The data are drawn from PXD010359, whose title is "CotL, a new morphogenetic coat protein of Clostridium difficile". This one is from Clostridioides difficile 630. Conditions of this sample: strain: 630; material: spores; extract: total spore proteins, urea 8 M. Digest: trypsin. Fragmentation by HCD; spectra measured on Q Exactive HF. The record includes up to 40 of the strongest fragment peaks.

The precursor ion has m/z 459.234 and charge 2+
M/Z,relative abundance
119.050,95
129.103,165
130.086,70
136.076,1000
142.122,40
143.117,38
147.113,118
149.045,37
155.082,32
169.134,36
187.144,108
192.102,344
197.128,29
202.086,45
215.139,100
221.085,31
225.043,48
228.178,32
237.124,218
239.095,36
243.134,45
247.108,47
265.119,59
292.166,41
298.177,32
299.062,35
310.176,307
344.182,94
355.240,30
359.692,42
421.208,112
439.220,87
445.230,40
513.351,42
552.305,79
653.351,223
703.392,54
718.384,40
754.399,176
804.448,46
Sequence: YTTLEYK
Chance of being right: 99%
Other candidates: -
Mods: none; Calculated mass: 916.4542 Da; Share of listed intensity explained: 73%; Backbone bonds with an ion: 6 of 6; Protein match: Threonylcarbamoyladenosine tRNA methylthiotransferase MtaB (CD630_24480, Q182D3); Protein positions: 275-281; Species: Clostridioides difficile; Observed mass: 916.453 Da; Residues the ladder does not order: none
Peak labels: y1-H2O at 129.10; y1-NH3 at 130.09; imm Y at 136.08; y1 at 147.11; int TL-CO at 187.14; int TL-H2O at 197.13; int TL at 215.14; a2 at 237.12; int LE at 243.13; b2-H2O at 247.11; b2 at 265.12; y2-H2O at 292.17; y2 at 310.18; int TLE at 344.18; y3-H2O at 421.21; y3 at 439.22; int TTLE at 445.23; y4 at 552.31; y5 at 653.35; y6 at 754.40